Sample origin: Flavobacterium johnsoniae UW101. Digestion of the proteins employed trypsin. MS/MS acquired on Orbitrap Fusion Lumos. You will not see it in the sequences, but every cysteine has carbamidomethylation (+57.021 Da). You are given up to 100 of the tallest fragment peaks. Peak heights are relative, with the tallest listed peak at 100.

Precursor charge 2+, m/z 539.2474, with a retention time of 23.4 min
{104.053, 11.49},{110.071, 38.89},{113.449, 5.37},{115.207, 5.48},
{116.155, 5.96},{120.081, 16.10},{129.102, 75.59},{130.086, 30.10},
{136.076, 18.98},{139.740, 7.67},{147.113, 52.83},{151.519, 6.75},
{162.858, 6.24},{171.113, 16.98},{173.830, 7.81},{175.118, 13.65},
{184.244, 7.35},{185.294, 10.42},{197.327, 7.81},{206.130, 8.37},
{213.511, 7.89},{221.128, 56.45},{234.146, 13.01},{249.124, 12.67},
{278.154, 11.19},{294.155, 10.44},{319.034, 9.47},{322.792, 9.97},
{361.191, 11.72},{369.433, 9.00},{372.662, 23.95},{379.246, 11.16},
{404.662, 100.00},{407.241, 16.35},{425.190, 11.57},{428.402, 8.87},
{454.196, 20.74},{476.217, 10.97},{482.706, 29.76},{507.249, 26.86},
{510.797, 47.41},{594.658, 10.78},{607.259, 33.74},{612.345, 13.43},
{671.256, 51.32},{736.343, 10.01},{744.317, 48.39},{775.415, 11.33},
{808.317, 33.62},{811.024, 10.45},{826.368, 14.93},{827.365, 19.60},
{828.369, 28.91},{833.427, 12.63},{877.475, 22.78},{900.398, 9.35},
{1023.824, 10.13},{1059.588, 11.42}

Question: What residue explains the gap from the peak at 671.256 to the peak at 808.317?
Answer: Taking the difference yields 137.061, in agreement with histidine (H), residue mass 137.059.

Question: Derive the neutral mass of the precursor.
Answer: Evaluating 2 × (m/z − 1.00728) gives 1076.480 Da.

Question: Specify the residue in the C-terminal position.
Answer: The residue is lysine (K).

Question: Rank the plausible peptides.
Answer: LGVHMDM(ox)MK (0.85); or LGVHMDMM(ox)K (0.10)

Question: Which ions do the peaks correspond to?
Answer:
mz,ion
104.053,imm(M)
110.071,imm(H)
129.102,y1-H2O
130.086,y1-NH3
147.113,y1
171.113,b2
278.154,y2
294.155,internal GVH
361.191,y3-CH4SO
372.662,y6-CH4SO²⁺
379.246,a4
404.662,y6²⁺
407.241,b4
425.190,y3
454.196,y7²⁺
476.217,y4-CH4SO
482.706,y8²⁺
507.249,precursor-CH4SO²⁺
607.259,y5-CH4SO
671.256,y5
736.343,b7-CH4SO
744.317,y6-CH4SO
808.317,y6

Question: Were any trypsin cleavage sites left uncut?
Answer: None were missed.

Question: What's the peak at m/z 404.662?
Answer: m/z 404.662 is assigned as y6²⁺, that is, the last 6 residues (HMDMMK), charge 2+.

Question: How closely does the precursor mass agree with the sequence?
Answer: Calculation gives m/z 539.2481, hence an error of -1.3 ppm.